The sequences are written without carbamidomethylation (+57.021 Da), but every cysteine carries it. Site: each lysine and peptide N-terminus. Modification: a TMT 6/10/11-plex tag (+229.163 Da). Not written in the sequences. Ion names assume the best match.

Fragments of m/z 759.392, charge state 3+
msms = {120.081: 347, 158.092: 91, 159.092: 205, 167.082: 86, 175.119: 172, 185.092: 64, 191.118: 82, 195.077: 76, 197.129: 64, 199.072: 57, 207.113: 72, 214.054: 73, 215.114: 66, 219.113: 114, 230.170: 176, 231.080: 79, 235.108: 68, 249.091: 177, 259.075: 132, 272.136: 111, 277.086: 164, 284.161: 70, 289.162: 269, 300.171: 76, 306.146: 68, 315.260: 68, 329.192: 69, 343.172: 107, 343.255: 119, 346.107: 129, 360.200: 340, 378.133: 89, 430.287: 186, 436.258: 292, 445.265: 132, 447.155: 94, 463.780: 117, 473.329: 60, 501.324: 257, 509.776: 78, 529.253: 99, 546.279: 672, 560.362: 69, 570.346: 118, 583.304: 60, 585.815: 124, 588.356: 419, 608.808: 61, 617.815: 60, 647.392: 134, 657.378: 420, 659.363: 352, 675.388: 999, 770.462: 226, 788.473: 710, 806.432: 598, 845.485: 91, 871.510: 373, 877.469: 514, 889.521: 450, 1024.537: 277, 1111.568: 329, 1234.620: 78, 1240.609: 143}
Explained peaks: 175.119 = y1 +R; 289.162 = y3 +GG; 360.200 = y4 +A; 546.279 = y5 +W; 659.363 = y6 +L; 806.432 = y7 +F; 877.469 = y8 +A; 1024.537 = y9 +F; 1111.568 = y10 +S; 1240.609 = y11 +E; 343.255 = b1 +L; 430.287 = b2 +S; 501.324 = b3 +A; 588.356 = b4 +S; 675.388 = b5 +S; 788.473 = b6 +L; 889.521 = b7 +T; 158.092 = y1-NH3; 215.114 = y2-NH3; 272.136 = y3-NH3; 343.172 = y4-NH3; 529.253 = y5-NH3; 570.346 = b4-H2O; 657.378 = b5-H2O; 770.462 = b6-H2O; 871.510 = b7-H2O; 1234.620 = b10-H2O; 315.260 = a1; 473.329 = a3; 560.362 = a4; 647.392 = a5; 191.118 = internal-FA-CO; 207.113 = internal-SF-CO; 219.113 = internal-FA; 231.080 = internal-TM(ox)-H2O; 235.108 = internal-SF; 249.091 = internal-TM(ox); 259.075 = internal-M(ox)E-H2O; 277.086 = internal-M(ox)E; 300.171 = internal-LW; 306.146 = internal-SFA; 378.133 = internal-TM(ox)E; 120.081 = Imm-F; 159.092 = Imm-W; 230.170 = cleaved tag
Likeliest peptide: LSASSLTM(ox)ESFAFLWAGGR
Est. probability: 99%
Modified residues: oxidation on M8; Molecular formula: C100[13C]4H159N24[15N]O30S; Bond coverage: 17 of 18; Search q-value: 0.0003; Protein match: Heterogeneous nuclear ribonucleoprotein U (HNRNPU, Q00839); Protein positions: 306-324; Taxon: Homo sapiens; Measured neutral mass: 2275.154 Da; Order not shown by the fragments: none

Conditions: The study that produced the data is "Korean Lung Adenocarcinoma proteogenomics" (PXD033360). Organism of origin: Homo sapiens. The protease used was trypsin. The peptide ions were fragmented by HCD; the mass spectrometer was Q Exactive.